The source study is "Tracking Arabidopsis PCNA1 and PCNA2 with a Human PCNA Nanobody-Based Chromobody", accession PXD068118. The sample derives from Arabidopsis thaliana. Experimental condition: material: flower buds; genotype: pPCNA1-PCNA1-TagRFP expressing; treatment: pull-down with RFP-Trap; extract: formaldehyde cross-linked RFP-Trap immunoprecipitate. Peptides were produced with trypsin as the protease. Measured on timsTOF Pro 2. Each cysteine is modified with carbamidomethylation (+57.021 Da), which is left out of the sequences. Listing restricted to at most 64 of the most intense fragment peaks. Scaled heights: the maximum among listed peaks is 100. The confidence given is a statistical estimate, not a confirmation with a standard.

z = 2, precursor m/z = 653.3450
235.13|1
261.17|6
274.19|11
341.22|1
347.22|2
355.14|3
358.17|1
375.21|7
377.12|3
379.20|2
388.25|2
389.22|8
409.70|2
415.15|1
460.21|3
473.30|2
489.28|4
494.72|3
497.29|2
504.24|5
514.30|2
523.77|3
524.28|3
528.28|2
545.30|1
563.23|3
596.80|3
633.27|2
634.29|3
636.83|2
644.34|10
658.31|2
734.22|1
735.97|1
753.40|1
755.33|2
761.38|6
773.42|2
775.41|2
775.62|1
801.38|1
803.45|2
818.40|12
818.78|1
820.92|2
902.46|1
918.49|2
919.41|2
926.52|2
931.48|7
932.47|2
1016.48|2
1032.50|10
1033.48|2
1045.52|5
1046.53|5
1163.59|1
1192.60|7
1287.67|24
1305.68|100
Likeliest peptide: LFNLGKEDDVR
Assignment confidence: near certain
Next best: none
PTMs: none; Molecular formula: C57H92N16O19; Calculated mass: 1304.6725 Da; Mass error: +2.3 ppm; Bond coverage: 9 of 10; Protein match: Small ribosomal subunit protein eS6y (RPS6B, P51430); Neutral mass: 1304.675 Da
Interpreted peaks: 274.19 y2, 389.22 y3, 504.24 y4, 633.27 y5, 761.38 y6, 818.40 y7, 409.70 y7++, 931.48 y8, 1045.52 y9, 1192.60 y10, 596.80 y10++, 375.21 b3, 545.30 b5, 1032.50 b9, 801.38 y7-NH3, 358.17 b3-NH3, 528.28 b5-NH3, 644.34 prec-H2O++, 1305.68 prec